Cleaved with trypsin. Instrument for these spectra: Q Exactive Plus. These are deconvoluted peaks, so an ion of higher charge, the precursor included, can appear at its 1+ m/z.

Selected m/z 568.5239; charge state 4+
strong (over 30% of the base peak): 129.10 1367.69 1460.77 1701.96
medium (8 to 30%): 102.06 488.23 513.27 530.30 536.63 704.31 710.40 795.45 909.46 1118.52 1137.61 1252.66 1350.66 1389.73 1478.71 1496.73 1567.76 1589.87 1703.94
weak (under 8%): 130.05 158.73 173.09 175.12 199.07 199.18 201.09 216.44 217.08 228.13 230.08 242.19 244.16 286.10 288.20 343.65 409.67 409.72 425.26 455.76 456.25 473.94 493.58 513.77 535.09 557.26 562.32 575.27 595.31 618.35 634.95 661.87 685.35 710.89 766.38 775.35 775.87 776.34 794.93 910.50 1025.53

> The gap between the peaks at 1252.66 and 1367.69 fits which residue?
The gap amounts to 115.03; the matching residue is aspartate (D) at residue mass 115.03.

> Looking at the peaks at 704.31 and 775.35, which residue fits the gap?
The distance between the peaks is 71.04, which fits the residue mass of alanine (A), 71.04.

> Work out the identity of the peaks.
| m/z | ion |
|---|---|
| 1367.69 | y11 |
| 704.31 | b6 |
| 1496.73 | y12 |
| 1478.71 | y12-H2O |
| 102.06 | imm. E |
| 1567.76 | y13 |
| 513.27 | y8++ |
| 1350.66 | y11-NH3 |
| 1252.66 | y10 |
| 488.23 | b4 |
| 557.26 | b5-H2O |
| 775.35 | b7 |
| 175.12 | y1 |
| 575.27 | b5 |
| 425.26 | y3 |
| 288.20 | y2 |
| 910.50 | y7 |
| 1025.53 | y8 |
| 343.65 | b6-H2O++ |
| 775.87 | y13-NH3++ |
| 455.76 | y7++ |

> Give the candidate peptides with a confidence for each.
KETESEAEDNLDDLEKHLR
Estimated confidence: 0.99

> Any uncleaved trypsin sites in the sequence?
Missed cleavage count: 2; located after K1 and K16.